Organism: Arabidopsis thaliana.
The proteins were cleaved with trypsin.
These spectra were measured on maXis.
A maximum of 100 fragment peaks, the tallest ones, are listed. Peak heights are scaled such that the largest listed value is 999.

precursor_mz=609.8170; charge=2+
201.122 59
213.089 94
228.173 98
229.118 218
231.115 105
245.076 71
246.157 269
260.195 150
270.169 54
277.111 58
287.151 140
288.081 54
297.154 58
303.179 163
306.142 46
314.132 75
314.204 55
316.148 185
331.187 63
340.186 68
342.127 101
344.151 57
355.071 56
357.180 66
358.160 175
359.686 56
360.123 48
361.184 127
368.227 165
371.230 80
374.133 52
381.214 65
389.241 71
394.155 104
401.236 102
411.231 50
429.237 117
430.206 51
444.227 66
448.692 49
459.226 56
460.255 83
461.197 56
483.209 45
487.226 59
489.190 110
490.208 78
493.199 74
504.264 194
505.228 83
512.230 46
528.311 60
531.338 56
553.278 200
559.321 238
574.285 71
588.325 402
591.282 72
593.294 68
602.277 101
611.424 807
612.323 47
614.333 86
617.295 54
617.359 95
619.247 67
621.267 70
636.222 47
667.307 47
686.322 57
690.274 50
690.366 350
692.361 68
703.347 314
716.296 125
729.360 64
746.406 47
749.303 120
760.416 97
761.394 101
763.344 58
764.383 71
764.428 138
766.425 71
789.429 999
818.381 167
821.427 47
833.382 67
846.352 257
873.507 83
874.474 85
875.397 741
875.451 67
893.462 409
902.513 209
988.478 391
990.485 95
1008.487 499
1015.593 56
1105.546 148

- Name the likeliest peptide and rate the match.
  LPDEFLDELK
Assignment confidence: 0.99

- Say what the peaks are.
  260.195 (y2) | 371.230 (y3-H2O) | 389.241 (y3) | 504.264 (y4) | 553.278 (y9++) | 574.285 (a5) | 602.277 (b5) | 617.359 (y5) | 746.406 (y6-H2O) | 764.428 (y6) | 875.451 (y7-H2O) | 893.462 (y7) | 990.485 (y8-H2O) | 1008.487 (y8) | 1105.546 (y9)

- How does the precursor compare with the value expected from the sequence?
  A theoretical m/z of 609.8163 puts the error at +1.2 ppm.

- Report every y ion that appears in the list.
  y2, y3, y4, y5, y6, y7, y8 and y9.

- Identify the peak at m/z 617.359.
  Ion y5 is the peak at m/z 617.359: the last 5 residues (LDELK), charge 1+.

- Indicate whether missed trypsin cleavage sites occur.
  Zero missed sites.